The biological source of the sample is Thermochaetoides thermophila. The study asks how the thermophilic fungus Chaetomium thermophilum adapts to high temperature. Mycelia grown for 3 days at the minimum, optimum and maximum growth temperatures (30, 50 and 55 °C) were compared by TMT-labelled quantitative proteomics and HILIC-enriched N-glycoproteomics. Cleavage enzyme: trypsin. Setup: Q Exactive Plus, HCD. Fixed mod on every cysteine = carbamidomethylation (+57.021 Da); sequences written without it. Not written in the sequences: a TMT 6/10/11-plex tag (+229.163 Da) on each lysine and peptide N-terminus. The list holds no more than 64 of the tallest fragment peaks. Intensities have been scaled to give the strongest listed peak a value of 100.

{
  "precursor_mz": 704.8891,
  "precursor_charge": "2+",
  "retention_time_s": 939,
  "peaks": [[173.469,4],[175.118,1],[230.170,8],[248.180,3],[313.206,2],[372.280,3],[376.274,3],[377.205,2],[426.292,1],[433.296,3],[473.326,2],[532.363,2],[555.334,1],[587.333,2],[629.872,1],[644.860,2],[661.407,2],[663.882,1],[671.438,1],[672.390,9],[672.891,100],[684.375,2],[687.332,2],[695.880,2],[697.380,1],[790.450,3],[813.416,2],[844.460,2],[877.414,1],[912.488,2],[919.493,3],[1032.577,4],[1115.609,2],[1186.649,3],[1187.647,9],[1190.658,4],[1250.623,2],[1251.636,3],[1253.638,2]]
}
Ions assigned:
mz,ion
376.27,y1+ +K
433.30,y2+ +G
532.36,y3+ +V
661.41,y4+ +E
790.45,y5+ +E
919.49,y6+ +E
1032.58,y7+ +I
377.21,b1+ +M[Oxidation]
877.41,b5+
426.29,b2-CH4SO+
555.33,b3-CH4SO+
684.38,b4-CH4SO+
813.42,b5-CH4SO+
912.49,b6-CH4SO+
672.89,precursor-CH4SO++
695.88,precursor-H2O++
230.17,cleaved tag
Ranked matches:
1. M[Oxidation]IEEEVGK [90%]
Modified residues: oxidation on M1 | Explained intensity: 69% | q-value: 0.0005 | Species: Chaetomium thermophilum | Stretches of unproven order: none